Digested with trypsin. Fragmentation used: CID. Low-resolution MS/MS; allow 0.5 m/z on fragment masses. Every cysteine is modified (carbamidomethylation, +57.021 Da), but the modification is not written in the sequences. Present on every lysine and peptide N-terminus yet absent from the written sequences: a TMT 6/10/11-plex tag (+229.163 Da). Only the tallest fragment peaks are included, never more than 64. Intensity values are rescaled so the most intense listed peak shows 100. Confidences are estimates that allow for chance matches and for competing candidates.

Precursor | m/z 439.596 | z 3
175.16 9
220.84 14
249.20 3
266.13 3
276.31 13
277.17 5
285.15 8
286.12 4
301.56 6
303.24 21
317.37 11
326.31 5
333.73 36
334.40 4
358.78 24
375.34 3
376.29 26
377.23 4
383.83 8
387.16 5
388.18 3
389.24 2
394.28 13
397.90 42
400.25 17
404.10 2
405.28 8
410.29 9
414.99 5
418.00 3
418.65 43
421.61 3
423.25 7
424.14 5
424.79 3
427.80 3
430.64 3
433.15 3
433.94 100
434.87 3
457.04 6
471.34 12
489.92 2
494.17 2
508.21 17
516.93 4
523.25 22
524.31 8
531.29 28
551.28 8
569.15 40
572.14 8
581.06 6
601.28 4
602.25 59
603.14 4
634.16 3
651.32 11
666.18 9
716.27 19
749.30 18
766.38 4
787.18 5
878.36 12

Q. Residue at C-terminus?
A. Lysine [K].

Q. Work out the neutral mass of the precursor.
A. The calculation (m/z − 1.00728) × 3 returns 1315.766 Da.

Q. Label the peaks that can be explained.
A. y1 +K 376.29; y2 +F 523.25; y3 +Q 651.32; y4 +D 766.38; y4(2+) 383.83; b3 +AHL 551.28; b3(2+) 276.31; b4 +D 666.18; b4(2+) 333.73; b5(2+) +Q 397.90; b6(2+) +F 471.34; y4-NH3 749.30; a2 410.29; precursor-H2O(3+) 433.94; y1 isotope 377.23; y2 isotope 524.31

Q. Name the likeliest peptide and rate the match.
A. AHLDQFK
Assignment confidence: 99%

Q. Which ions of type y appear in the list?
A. y1, y2, y3 and y4.

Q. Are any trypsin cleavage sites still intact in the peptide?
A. No missed sites.

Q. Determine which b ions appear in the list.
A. b3, b4, b5 and b6.

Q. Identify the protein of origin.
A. Sorting nexin-25 (Snx25, Q3ZT31), residues 830 to 836.